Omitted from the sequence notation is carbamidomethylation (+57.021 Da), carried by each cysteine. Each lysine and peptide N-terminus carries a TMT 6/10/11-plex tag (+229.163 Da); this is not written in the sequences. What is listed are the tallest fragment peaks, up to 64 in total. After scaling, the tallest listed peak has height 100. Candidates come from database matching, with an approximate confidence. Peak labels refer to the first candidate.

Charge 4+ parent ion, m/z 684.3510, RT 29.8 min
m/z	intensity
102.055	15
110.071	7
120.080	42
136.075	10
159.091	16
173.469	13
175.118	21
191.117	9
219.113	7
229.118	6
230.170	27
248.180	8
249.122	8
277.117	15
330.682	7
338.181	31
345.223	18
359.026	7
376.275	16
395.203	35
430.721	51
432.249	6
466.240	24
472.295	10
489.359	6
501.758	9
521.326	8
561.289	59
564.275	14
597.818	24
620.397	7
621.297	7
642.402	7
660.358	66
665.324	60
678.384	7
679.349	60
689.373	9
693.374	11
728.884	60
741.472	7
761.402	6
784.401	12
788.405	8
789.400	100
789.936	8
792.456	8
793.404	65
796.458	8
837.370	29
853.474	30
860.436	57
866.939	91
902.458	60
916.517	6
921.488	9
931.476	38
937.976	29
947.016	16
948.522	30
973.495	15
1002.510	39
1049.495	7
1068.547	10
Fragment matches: immonium E (102.055), immonium F (120.080), immonium Y (136.075), y1 (175.118), int AF-CO (191.117), int AF (219.113), int EV (229.118), cleaved tag (230.170), int FE-CO (249.122), int FE (277.117), y2 (338.181), b2 (432.249), int YK (521.326), b3 (561.289), y4 (564.275), y8++ (597.818), int VYK (620.397), b4 (660.358), y5 (665.324), y9++ (679.349), int YKGD (693.374), y10++ (728.884), a5 (761.402), y11-H2O++ (784.401), b5 (789.400), y11++ (793.404), y7 (837.370), b6 (860.436), y12++ (866.939), y13++ (902.458), b7 (931.476), y14++ (937.976), y15++ (973.495), b8 (1002.510)
Sequences that fit:
* AMEVEAAAFEVYKGDTPEYR 99%
Mods: only the fixed ones
Formula: C117[13C]8H190N26[15N]2O38S
Explained intensity: 73%
Bond coverage: 16 of 19
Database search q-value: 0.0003
Species: Chaetomium thermophilum
Neutral mass: 2733.375 Da

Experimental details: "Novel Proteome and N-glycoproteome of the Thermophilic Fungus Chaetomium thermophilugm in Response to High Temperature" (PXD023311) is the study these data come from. The sample comes from Thermochaetoides thermophila. Digested with trypsin. Fragmentation: HCD; instrument: Q Exactive Plus.